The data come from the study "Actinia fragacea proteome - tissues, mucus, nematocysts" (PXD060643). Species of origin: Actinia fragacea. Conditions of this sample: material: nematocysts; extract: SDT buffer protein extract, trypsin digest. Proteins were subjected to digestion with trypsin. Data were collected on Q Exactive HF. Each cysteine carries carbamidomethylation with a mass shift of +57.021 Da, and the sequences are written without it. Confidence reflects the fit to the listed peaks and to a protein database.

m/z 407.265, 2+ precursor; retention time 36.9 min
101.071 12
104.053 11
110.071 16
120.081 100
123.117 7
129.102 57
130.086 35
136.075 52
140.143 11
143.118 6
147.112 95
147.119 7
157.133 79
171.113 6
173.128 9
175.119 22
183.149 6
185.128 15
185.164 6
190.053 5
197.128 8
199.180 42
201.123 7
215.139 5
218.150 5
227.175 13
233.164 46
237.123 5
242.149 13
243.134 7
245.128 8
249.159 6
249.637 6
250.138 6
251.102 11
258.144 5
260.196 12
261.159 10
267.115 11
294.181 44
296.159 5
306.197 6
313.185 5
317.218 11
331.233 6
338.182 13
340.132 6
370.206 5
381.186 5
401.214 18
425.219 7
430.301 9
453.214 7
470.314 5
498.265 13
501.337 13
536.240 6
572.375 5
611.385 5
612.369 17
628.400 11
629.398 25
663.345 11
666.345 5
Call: ALQALGLK
Chance of being right: 0.99
Alternative assignments: none found
Mods: none
Chemical formula: C37H68N10O10
Theoretical neutral mass: 812.5120 Da
Protein match: Splicing factor 3A subunit 3-like (LOC116306801, A0A6P8IZZ4)
Residues: 160-167
Peak labels: y1 at 147.112, a2 at 157.133, y1-H2O at 129.102, y1-NH3 at 130.086, y6 at 629.398, y6-NH3 at 612.369, b2 at 185.128, y5 at 501.337, int ALG at 242.149, y2 at 260.196, imm. Q at 101.071, y3 at 317.218, y4 at 430.301, b3-NH3 at 296.159, int QALG at 370.206, b3 at 313.185